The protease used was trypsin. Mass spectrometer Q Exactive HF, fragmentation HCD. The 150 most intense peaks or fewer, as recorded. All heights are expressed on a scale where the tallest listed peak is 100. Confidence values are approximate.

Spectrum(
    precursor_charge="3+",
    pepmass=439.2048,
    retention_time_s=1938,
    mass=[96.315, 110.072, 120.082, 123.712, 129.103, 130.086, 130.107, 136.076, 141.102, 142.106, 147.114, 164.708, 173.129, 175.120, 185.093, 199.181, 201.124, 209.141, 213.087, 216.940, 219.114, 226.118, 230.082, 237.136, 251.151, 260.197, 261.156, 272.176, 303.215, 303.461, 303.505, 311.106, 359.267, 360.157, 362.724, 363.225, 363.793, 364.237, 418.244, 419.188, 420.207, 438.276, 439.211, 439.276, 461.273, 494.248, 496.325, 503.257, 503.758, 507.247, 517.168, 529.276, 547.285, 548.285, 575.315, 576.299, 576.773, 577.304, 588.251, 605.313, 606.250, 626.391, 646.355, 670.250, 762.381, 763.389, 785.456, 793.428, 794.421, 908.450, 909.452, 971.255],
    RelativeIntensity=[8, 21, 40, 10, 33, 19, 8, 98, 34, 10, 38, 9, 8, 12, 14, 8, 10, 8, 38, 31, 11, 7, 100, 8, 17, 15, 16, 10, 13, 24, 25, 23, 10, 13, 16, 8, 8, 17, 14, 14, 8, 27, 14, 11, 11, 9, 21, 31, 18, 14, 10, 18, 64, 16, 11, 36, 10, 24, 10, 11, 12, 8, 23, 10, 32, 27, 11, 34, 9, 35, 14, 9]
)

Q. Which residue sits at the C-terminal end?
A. Lysine, i.e. K.

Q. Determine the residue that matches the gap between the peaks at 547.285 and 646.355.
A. The gap comes to 99.070. The residue that fits is valine (V), residue mass 99.068.

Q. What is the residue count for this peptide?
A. Length: 10 residues.

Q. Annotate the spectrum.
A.
| m/z | ion |
|---|---|
| 147.114 | y1 |
| 303.215 | y2 |
| 418.244 | y3 |
| 547.285 | y4 |
| 646.355 | y5 |
| 793.428 | y6 |
| 908.450 | y7 |
| 503.257 | y8 2+ |
| 576.773 | y9 2+ |
| 311.106 | b2 |
| 670.250 | b5 |
| 129.103 | y1-H2O |
| 130.086 | y1-NH3 |
| 529.276 | y4-H2O |
| 494.248 | y8-H2O 2+ |
| 360.157 | PDF internal |
| 120.082 | imm(F) |
| 136.076 | imm(Y) |
| 130.107 | y1-H2O M+1 |
| 503.758 | y8 2+ M+1 |
| 548.285 | y4 M+1 |
| 909.452 | y7 M+1 |

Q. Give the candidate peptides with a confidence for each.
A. {"YM[+15.9949]PDFVEDRK": "confident"}

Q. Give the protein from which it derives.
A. Interferon-related developmental regulator 1 (Ifrd1, Q9VQI5), residues 85 to 94.

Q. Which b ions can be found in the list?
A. b2 and b5.

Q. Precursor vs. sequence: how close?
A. Against the calculated m/z of 439.2044, the error is +0.9 ppm.

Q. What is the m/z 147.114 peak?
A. Assignment for m/z 147.114: y1, i.e. the last residue (K), charge 1+.